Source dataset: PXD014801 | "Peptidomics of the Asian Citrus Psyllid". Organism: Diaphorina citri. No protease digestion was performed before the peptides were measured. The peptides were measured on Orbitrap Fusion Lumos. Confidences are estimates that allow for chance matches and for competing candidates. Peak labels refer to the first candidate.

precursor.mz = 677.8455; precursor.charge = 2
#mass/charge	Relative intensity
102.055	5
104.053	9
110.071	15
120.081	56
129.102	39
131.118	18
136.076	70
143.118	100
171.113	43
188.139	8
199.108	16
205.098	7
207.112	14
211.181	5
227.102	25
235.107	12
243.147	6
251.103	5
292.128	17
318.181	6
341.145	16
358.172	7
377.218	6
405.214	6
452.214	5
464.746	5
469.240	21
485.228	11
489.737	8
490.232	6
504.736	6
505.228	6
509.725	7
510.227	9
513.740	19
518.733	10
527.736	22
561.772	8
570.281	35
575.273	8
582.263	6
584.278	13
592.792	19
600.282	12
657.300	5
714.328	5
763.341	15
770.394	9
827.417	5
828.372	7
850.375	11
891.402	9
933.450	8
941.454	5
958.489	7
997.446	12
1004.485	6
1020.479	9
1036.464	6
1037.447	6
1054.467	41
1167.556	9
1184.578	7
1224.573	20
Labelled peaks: y1 at 131.118; y2 at 188.139; y8 at 958.489; y10 at 1184.578; y10++ at 592.792; b2 at 171.113; b7 at 770.394; b8 at 933.450; b9 at 1020.479; b10 at 1167.556; b10++ at 584.278; b11 at 1224.573; y7-NH3 at 827.417; y8-NH3 at 941.454; b10-H2O++ at 575.273; a2 at 143.118; internal-PE-CO at 199.108; internal-FG at 205.098; internal-SF-CO at 207.112; internal-PE at 227.102; internal-SF at 235.107; internal-NK at 243.147; internal-YS at 251.103; internal-SFG at 292.128; internal-PEN at 341.145; internal-PENK at 469.240; internal-PENKM at 600.282; internal-PENKMY at 763.341; imm E at 102.055; imm M at 104.053; imm F at 120.081; imm Y at 136.076
Call: GLPENKMYSFGL-[Amidated]
Match probability: 99%
Lower-ranked matches: none close
Calculated monoisotopic mass: 1353.6751 Da
Mass error: +1.0 ppm
Matched intensity: 62%
Bond coverage: 7 of 11
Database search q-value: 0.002
Organism: Diaphorina citri
Neutral mass: 1353.676 Da
Order not fixed by the main ion series: G1-L2, P3-E4, N5-M7